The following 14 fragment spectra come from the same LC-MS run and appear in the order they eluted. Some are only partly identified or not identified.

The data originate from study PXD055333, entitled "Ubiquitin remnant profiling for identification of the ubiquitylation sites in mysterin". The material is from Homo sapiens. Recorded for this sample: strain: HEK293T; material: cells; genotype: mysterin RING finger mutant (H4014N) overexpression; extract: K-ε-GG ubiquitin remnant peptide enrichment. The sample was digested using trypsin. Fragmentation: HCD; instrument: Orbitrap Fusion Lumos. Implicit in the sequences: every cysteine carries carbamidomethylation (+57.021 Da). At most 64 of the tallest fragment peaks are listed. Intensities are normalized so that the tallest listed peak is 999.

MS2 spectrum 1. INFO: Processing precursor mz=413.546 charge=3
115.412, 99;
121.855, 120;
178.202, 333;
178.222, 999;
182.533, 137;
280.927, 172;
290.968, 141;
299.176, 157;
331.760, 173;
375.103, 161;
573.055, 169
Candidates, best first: unassigned

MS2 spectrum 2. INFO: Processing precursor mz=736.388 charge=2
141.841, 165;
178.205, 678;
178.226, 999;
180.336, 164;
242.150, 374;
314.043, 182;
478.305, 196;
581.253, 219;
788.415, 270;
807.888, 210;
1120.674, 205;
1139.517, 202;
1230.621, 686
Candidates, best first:
  LQAEK[GG]SRPVMQA: 0.45
Assigned peaks:
141.841, 165 [?];
178.205, 678 [?];
178.226, 999 [?];
180.336, 164 [?];
242.150, 374 [b2];
314.043, 182 [?];
478.305, 196 [?];
581.253, 219 [?];
788.415, 270 [y7];
807.888, 210 [?];
1120.674, 205 [?];
1139.517, 202 [?];
1230.621, 686 [y10]

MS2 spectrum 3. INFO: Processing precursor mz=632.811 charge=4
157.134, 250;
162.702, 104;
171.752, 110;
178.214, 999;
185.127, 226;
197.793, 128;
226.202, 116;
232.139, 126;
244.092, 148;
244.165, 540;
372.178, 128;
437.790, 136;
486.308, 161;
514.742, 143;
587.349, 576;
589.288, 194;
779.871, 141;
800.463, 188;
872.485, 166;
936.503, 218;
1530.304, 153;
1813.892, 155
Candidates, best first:
  EELLDDNNFISDKESGVHK[GG]PK: 0.55
  EELLDDNNFISDK[GG]ESGVHKPK: 0.05
Too few site-determining ions to place the modification firmly.
Assigned peaks, assuming the first:
157.134, 250 [?];
162.702, 104 [?];
171.752, 110 [?];
178.214, 999 [?];
185.127, 226 [?];
197.793, 128 [?];
226.202, 116 [?];
232.139, 126 [?];
244.092, 148 [?];
244.165, 540 [y2];
372.178, 128 [b3];
437.790, 136 [?];
486.308, 161 [y3];
514.742, 143 [?];
587.349, 576 [?];
589.288, 194 [?];
779.871, 141 [?];
800.463, 188 [?];
872.485, 166 [?];
936.503, 218 [?];
1530.304, 153 [?];
1813.892, 155 [y15]

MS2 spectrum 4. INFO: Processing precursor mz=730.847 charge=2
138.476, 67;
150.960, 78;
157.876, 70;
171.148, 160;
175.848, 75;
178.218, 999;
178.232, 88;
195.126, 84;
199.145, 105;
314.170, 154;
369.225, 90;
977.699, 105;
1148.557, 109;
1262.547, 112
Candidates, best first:
  VVDLMAHM[Oxidation]ASK[GG]E: 0.30
  VVDLM[Oxidation]AHMASK[GG]E: 0.30
Too few site-determining ions to place the modification firmly.
Assigned peaks, assuming the first:
138.476, 67 [?];
150.960, 78 [?];
157.876, 70 [?];
171.148, 160 [a2];
175.848, 75 [?];
178.218, 999 [?];
178.232, 88 [?];
195.126, 84 [?];
199.145, 105 [b2];
314.170, 154 [b3];
369.225, 90 [?];
977.699, 105 [?];
1148.557, 109 [?];
1262.547, 112 [y10]

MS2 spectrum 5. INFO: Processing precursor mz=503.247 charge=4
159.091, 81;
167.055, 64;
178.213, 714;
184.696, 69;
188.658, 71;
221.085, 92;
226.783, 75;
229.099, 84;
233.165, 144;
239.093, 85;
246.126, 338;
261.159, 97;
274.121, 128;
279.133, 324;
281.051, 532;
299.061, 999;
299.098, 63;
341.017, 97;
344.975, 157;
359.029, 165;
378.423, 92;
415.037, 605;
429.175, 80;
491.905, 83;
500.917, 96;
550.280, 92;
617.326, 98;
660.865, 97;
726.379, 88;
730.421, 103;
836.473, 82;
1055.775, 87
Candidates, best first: unknown

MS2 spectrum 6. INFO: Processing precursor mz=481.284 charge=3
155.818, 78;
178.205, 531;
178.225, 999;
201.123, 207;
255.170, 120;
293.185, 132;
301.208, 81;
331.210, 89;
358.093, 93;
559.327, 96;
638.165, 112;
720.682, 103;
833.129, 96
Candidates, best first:
  LSVEDAVKVGLVGR: 0.55
Assigned peaks:
155.818, 78 [?];
178.205, 531 [?];
178.225, 999 [?];
201.123, 207 [b2];
255.170, 120 [?];
293.185, 132 [?];
301.208, 81 [?];
331.210, 89 [y3];
358.093, 93 [?];
559.327, 96 [?];
638.165, 112 [?];
720.682, 103 [?];
833.129, 96 [?]

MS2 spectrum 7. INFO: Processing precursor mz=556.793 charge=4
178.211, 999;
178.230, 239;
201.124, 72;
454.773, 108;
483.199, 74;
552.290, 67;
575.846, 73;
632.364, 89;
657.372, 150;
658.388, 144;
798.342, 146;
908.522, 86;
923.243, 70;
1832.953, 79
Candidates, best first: unassigned

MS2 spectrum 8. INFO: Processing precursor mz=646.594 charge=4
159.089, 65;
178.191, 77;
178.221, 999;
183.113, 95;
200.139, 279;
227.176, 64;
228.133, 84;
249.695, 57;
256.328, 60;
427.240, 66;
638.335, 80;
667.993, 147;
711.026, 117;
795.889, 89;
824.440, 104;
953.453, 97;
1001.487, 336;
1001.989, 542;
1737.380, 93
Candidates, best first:
  NLILKPGGSLDGMDMLHNFLK[GG]R: 0.55
Assigned peaks:
159.089, 65 [?];
178.191, 77 [?];
178.221, 999 [?];
183.113, 95 [?];
200.139, 279 [a2];
227.176, 64 [?];
228.133, 84 [b2];
249.695, 57 [?];
256.328, 60 [?];
427.240, 66 [?];
638.335, 80 [?];
667.993, 147 [y17^3];
711.026, 117 [?];
795.889, 89 [y12^2];
824.440, 104 [?];
953.453, 97 [?];
1001.487, 336 [y17^2];
1001.989, 542 [y17^2 13C];
1737.380, 93 [?]

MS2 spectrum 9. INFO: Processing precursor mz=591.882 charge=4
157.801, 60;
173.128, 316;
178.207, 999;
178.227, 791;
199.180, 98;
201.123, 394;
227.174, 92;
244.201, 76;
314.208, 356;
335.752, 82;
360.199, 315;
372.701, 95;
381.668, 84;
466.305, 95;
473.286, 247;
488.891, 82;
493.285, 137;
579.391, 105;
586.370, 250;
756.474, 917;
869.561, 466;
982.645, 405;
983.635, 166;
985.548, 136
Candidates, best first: no peptide assigned

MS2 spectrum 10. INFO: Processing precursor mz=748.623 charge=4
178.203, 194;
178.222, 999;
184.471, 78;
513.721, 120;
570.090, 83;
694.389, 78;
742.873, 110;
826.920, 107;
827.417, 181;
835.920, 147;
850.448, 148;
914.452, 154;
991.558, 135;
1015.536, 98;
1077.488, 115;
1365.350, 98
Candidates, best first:
  TEHKLEITM[Oxidation]LSQGVSMLYSFFM[Oxidation]PAAK: 0.60
Assigned peaks:
178.203, 194 [?];
178.222, 999 [?];
184.471, 78 [?];
513.721, 120 [?];
570.090, 83 [?];
694.389, 78 [?];
742.873, 110 [b13^2];
826.920, 107 [b15-H2O^2];
827.417, 181 [y7];
835.920, 147 [b15^2];
850.448, 148 [y8-CH4SO];
914.452, 154 [y8];
991.558, 135 [?];
1015.536, 98 [?];
1077.488, 115 [y9];
1365.350, 98 [?]

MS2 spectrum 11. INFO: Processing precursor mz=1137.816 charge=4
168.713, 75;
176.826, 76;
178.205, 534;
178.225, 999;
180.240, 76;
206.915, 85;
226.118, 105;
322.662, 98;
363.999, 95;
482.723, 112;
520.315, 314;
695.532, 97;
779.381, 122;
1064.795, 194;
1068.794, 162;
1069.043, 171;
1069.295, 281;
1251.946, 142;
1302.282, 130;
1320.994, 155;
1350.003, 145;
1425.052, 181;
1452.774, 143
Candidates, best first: unidentified

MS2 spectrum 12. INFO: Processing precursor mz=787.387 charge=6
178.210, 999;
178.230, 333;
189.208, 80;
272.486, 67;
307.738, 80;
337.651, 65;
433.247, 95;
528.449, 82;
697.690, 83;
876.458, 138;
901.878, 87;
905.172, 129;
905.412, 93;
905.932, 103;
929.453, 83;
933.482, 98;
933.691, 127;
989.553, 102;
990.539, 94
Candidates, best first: none found

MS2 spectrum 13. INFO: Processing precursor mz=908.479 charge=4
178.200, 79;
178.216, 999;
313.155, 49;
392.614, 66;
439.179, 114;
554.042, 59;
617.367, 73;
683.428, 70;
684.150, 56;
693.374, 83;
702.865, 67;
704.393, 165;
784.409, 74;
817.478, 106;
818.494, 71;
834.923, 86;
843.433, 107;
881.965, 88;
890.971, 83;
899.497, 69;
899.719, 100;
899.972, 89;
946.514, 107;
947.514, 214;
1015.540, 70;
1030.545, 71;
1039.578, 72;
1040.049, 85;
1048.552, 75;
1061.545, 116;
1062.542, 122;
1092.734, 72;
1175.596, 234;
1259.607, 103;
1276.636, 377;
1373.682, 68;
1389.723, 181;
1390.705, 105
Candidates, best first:
  QPTELDALVFGHLYTILTTQLTNDELSEK[GG]VK: 0.90
Modified residues: a diglycine remnant of ubiquitin on K29
Assigned peaks:
178.200, 79 [?];
178.216, 999 [?];
313.155, 49 [?];
392.614, 66 [?];
439.179, 114 [b4-NH3];
554.042, 59 [?];
617.367, 73 [y4];
683.428, 70 [?];
684.150, 56 [?];
693.374, 83 [?];
702.865, 67 [b13-NH3^2];
704.393, 165 [y5];
784.409, 74 [?];
817.478, 106 [y6];
818.494, 71 [?];
834.923, 86 [b15-NH3^2];
843.433, 107 [b15^2];
881.965, 88 [?];
890.971, 83 [b16-H2O^2];
899.497, 69 [?];
899.719, 100 [?];
899.972, 89 [b16^2];
946.514, 107 [y7];
947.514, 214 [b17-H2O^2];
1015.540, 70 [y17-NH3^2];
1030.545, 71 [?];
1039.578, 72 [?];
1040.049, 85 [?];
1048.552, 75 [b19-H2O^2];
1061.545, 116 [y8];
1062.542, 122 [y8 13C];
1092.734, 72 [?];
1175.596, 234 [y9];
1259.607, 103 [y10-NH3];
1276.636, 377 [y10];
1373.682, 68 [?];
1389.723, 181 [y11];
1390.705, 105 [?]

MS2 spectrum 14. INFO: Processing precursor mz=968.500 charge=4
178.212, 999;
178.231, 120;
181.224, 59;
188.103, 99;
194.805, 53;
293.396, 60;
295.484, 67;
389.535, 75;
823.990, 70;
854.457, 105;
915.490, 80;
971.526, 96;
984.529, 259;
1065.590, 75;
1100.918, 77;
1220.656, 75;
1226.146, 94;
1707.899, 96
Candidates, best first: unknown